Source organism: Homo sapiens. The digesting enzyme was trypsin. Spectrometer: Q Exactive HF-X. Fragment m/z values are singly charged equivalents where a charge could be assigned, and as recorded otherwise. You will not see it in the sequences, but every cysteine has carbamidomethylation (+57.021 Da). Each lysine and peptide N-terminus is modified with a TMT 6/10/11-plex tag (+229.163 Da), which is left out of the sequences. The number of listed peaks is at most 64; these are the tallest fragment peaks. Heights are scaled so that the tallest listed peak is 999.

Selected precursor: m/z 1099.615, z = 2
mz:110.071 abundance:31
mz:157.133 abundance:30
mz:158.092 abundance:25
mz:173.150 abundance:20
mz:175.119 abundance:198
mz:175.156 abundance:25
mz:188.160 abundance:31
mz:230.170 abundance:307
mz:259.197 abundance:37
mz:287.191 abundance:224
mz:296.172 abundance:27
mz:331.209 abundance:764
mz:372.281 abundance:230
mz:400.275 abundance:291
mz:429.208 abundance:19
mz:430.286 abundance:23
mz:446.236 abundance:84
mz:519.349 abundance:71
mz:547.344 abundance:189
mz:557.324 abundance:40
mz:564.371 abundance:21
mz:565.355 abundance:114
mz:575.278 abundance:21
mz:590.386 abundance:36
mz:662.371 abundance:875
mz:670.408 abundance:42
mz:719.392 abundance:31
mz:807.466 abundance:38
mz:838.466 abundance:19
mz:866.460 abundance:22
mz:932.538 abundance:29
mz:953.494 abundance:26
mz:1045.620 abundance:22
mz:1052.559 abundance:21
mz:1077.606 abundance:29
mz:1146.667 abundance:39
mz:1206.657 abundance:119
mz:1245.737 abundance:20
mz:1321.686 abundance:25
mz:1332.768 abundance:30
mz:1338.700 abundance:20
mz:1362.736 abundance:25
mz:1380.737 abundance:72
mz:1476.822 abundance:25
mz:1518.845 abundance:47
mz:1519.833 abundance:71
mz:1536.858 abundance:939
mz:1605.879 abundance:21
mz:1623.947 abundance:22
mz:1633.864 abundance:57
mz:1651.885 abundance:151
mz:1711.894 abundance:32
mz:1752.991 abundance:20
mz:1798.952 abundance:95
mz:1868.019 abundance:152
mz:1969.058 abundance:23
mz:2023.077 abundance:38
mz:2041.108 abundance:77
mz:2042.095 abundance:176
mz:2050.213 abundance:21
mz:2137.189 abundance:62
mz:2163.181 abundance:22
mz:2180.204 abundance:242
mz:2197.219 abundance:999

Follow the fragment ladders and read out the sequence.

The 2+ precursor at m/z 1099.615 corresponds to a neutral mass of 2197.215 Da.

y series from the C-terminal end, starting value H2O + H+ (19.018):
y1 175.119: +156.101 = R
y ion 331.209: +156.090 = a gap consistent with R, or G + V
y ion 446.236: +115.027 = D
y ion 575.278: +129.042 = E
y ion 932.538: +357.260 = K(+229.16)
y ion 1045.620: +113.082 = L/I
y ion 1146.667: +101.047 = T
y ion 1245.737: +99.070 = V
y ion 1332.768: +87.031 = S
y ion 1536.858: +204.090 = a gap consistent with F + G
y ion 1651.885: +115.027 = a gap consistent with D
y ion 1798.952: +147.067 = F
Gap from the last y ion to MH+: 399.27 = a gap consistent with A + V, or G + L/I, after taking off the terminal +229.16

b ladder (N-terminus first), start = proton (1.007):
b1 287.191: +286.184 = G with the terminal +229.16
b2 400.275: +113.084 = L/I
b3 547.344: +147.069 = F
b4 662.371: +115.027 = a gap consistent with D
b5 719.392: +57.021 = G
b6 866.460: +147.068 = F
b7 953.494: +87.034 = S
b8 1052.559: +99.065 = V
b ion 1623.947: +571.388 = a gap of unknown composition
b ion 1752.991: +129.044 = E
b ion 1868.019: +115.028 = D
The whole peptide (MH+ - H2O) lies 312.19 above the last b ion, matching a gap consistent with R + R

From these steps alone: GLF(115.027 Da)GFSVTLKED(156.090 Da)R. L stands for leucine or isoleucine, which have the same mass.

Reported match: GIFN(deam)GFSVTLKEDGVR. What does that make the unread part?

115.027 Da is N(deam), whose residues add up to 115.027.
156.090 Da is GV, whose residues add up to 156.090.
Total: 2197.215 Da calculated, 2197.215 Da from the precursor.

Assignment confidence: firm
Explained peaks:
  175.119 y1 +R
  331.209 y3 +GV
  446.236 y4 +D
  575.278 y5 +E
  932.538 y6 +K
  1045.620 y7 +L
  1146.667 y8 +T
  1245.737 y9 +V
  1332.768 y10 +S
  1536.858 y12 +GF
  1651.885 y13 +N(deam)
  1798.952 y14 +F
  287.191 b1 +G
  400.275 b2 +I
  547.344 b3 +F
  662.371 b4 +N(deam)
  719.392 b5 +G
  866.460 b6 +F
  953.494 b7 +S
  1052.559 b8 +V
  1623.947 b11 +TLK
  1752.991 b12 +E
  1868.019 b13 +D
  158.092 y1-NH3
  429.208 y4-NH3
  1518.845 y12-H2O
  1519.833 y12-NH3
  1633.864 y13-H2O
  259.197 a1
  372.281 a2
  519.349 a3
  838.466 a6
  230.170 cleaved tag